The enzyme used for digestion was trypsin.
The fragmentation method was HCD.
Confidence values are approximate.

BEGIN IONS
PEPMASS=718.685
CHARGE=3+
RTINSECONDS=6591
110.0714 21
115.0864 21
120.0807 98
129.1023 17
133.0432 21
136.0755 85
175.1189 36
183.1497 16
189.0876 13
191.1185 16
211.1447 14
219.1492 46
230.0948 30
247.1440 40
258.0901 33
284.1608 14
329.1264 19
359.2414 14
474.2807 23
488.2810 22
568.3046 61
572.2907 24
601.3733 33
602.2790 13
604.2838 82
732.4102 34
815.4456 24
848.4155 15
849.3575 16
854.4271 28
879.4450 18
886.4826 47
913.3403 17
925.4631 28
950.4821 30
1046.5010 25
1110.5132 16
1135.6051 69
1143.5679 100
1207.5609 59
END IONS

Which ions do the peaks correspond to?
120.0807,imm F
133.0432,imm C(cam)
175.1189,y1
219.1492,a2
230.0948,internal PC(cam)-28
247.1440,b2
258.0901,internal PC(cam)
329.1264,internal PC(cam)A
359.2414,y3
488.2810,y4
572.2907,y10-64^2
601.3733,y5
604.2838,y10^2
732.4102,y6
815.4456,y7-64
848.4155,b9
879.4450,y7
886.4826,y8-64
950.4821,y8
1110.5132,y9
1143.5679,y10-64
1207.5609,y10

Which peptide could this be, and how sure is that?
VFVGATDSAVPC(cam)AM(ox)MLELAR (0.95)

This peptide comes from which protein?
Glutaminyl-peptide cyclotransferase (QPCT, Q16769), residues 153 to 172.

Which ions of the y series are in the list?
y1, y3, y4, y5, y6, y7, y8, y9 and y10.

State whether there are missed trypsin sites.
Missed sites: 0.

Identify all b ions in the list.
b2 and b9.